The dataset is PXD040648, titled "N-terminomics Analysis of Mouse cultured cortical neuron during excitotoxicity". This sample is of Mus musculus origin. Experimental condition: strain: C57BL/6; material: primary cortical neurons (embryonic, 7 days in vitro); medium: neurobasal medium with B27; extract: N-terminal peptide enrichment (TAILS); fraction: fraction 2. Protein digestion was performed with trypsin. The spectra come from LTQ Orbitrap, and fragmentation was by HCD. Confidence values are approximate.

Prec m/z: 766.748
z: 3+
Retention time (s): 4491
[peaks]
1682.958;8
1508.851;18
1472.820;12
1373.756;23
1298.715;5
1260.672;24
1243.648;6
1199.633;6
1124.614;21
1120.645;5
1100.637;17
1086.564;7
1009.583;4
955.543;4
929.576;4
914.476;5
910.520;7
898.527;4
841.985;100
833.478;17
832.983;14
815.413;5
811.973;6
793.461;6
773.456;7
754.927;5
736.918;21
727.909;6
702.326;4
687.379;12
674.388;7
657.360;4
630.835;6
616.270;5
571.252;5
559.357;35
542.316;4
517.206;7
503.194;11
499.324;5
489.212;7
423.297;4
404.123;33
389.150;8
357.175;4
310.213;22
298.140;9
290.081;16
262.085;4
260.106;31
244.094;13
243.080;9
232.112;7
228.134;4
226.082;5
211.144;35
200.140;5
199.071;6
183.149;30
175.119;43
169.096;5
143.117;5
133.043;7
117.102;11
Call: VC(+57.02)ENIPIVLC(+57.02)GNK(+28.03)VDIK(+28.03)DR
Estimated probability: 90%
Alternative assignments: nothing close
Elemental formula: C99H172N28O30S2
Intensity explained: 80%
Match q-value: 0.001
Protein's organism: Mus musculus
Peak assignments:
133.043,Imm-C(cam)
175.119,y1
183.149,internal IP-CO
200.140,internal NI-CO
211.144,internal IP
226.082,internal EN-H2O
228.134,internal NI
232.112,a2
244.094,internal EN
260.106,b2
262.085,internal C(+57.02)E-CO
290.081,internal C(+57.02)E
310.213,internal PIV
357.175,internal ENI
389.150,b3
404.123,internal C(+57.02)EN
423.297,internal IPIV
503.194,b4
517.206,internal C(+57.02)ENI
542.316,y9-NH3²⁺
559.357,y4
616.270,b5
630.835,y10²⁺
657.360,y5-NH3
674.388,y5
687.379,y11²⁺
727.909,y12-H2O²⁺
736.918,y12²⁺
773.456,y6
793.461,y13²⁺
832.983,y14-H2O²⁺
833.478,y14-NH3²⁺
841.985,y14²⁺
898.527,y15²⁺
929.576,y7
955.543,y16²⁺
1100.637,y9
1243.648,y10-NH3
1260.672,y10
1373.756,y11
1472.820,y12
1682.958,y14